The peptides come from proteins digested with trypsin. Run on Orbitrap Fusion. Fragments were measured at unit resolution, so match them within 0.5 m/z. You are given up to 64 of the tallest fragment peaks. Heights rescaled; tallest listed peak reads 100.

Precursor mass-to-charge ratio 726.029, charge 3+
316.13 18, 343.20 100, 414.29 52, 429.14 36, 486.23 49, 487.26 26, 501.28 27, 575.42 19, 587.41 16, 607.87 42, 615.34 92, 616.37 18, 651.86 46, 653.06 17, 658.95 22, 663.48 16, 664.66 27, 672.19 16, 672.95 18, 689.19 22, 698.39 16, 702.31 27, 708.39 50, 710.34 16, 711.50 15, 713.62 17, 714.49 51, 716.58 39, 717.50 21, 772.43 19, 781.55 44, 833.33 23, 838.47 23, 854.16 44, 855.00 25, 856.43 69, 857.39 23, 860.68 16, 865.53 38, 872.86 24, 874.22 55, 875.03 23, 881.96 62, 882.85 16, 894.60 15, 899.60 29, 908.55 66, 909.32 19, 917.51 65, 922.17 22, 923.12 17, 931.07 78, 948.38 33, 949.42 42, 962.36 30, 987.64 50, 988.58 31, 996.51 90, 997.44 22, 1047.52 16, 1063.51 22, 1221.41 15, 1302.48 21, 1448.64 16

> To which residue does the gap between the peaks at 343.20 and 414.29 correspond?
Taking the difference yields 71.09, in agreement with alanine (A), residue mass 71.04.

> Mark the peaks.
b3 316.13
y3 343.20
y4 414.29
b4 429.14
y5 501.28
y12^2 607.87
y6 615.34
y6 13C 616.37
b13-18^2 651.86
y13-18^2 663.48
y13^2 672.19
b7 702.31
y7-18 710.34
b15-18^2 772.43
b15^2 781.55
b8 833.33
b16^2 or y8-18 838.47
y8 856.43
y8 13C 857.39
b17-18^2 872.86
y17^2 874.22
b17^2 881.96
b18-18^2 908.55
b18^2 917.51
y18-18^2 922.17
y18^2 931.07
b9 962.36
y19^2 996.51
b10 1063.51
b12 1221.41
b14 1448.64

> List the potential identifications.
{"AIMISDAMETGTVQINSAPAR": "99%"}

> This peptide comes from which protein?
NADP-dependent glyceraldehyde-3-phosphate dehydrogenase (KP509_07G028200, A0A8T2UGD2), residues 431 to 451.

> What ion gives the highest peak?
Assignment for m/z 343.20: y3, i.e. the last 3 residues (PAR), charge 1+.

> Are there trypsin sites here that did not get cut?
Zero missed sites.